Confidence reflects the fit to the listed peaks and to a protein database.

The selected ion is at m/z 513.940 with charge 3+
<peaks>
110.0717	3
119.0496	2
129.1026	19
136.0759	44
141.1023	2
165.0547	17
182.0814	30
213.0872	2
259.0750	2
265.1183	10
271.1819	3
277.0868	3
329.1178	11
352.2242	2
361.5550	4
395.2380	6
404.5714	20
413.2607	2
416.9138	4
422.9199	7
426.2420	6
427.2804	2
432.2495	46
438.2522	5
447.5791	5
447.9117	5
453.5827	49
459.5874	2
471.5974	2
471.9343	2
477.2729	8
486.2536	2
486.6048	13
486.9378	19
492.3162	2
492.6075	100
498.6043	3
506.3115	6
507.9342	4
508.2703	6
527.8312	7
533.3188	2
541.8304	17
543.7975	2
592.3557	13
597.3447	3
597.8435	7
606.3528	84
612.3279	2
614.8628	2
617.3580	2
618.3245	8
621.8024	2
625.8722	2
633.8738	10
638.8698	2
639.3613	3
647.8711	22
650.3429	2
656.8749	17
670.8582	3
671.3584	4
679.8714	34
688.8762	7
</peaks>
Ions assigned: {"182.0814": "y1 +Y", "329.1178": "y2 +M(+15.99)", "413.2607": "b4", "427.2804": "b8^2", "506.3115": "b10^2 +SA", "541.8304": "b11^2 +A", "606.3528": "b12^2 +E", "679.8714": "b13^2 +M(+15.99)", "265.1183": "y2-CH4SO", "533.3188": "b11-NH3^2", "597.3447": "b12-H2O^2", "597.8435": "b12-NH3^2", "670.8582": "b13-H2O^2", "671.3584": "b13-NH3^2", "492.6075": "p-CH4SO^3", "507.9342": "p-H2O^3", "508.2703": "p-NH3^3", "136.0759": "immonium Y"}
Possible peptides:
1. RGKAGVKRSAAEM(+15.99)Y	0.90
Mods: oxidation on M13
Molecular formula: C64H110N22O20S
Calculated monoisotopic mass: 1538.7987 Da
Intensity explained: 50%
Backbone bonds with an ion: 6 of 13
From protein: Heterogeneous nuclear ribonucleoproteins C1/C2 (HNRNPC, P07910)
Residues: 92-105
Species: Homo sapiens
Cleavage: one end was not made by the enzyme
Order not shown by the fragments: R1-A4, G5-R8, S9-A10

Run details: Derived from Homo sapiens. Sample conditions: material: prefrontal cortex, sarkosyl-insoluble filament extract; clinical group: FTLD-TDP type C; extract: sarkosyl-insoluble, chymotrypsin digest; fraction: 3. Digestion: chymotrypsin. Measured on Q Exactive Plus (HCD).